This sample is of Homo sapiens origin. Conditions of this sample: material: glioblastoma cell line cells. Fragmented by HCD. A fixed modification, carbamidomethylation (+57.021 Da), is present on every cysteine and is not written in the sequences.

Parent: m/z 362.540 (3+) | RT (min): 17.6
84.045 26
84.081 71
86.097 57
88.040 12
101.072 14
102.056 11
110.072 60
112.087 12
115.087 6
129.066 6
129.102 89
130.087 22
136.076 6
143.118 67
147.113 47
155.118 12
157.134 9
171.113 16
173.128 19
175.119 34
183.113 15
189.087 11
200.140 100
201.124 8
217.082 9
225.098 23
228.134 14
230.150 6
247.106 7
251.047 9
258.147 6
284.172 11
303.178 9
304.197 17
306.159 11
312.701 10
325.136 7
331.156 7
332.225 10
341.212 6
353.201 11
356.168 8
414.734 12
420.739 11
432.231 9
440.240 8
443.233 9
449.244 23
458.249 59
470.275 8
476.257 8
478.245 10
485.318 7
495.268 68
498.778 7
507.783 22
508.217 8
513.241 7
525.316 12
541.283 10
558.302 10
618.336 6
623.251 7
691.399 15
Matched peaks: Imm-K-NH3 = 84.081, Imm-D = 88.040, Imm-H = 110.072, y1-H2O+ = 129.102, y1-NH3+ = 130.087, a2+ = 143.118, y1+ = 147.113, b2+ = 171.113, a3+ = 230.150, b3+ = 258.147, y7++ = 414.734, y8-H2O++ = 449.244, y8++ = 458.249, b5-H2O+ = 478.245, y9-H2O++ = 498.778, y9++ = 507.783, y6+ = 691.399
Possible peptides:
1. AVSHTDVTKK (near certain)
Elemental formula: C46H80N14O16
Monoisotopic mass: 1084.5877 Da
Intensity explained: 44%
Bond coverage: 5 of 9
Protein match: Lysine-specific demethylase 3A (KDM3A, Q9Y4C1)
Residues: 50-59
Neutral mass: 1084.598 Da
Residues whose order the peaks leave open: T5-K9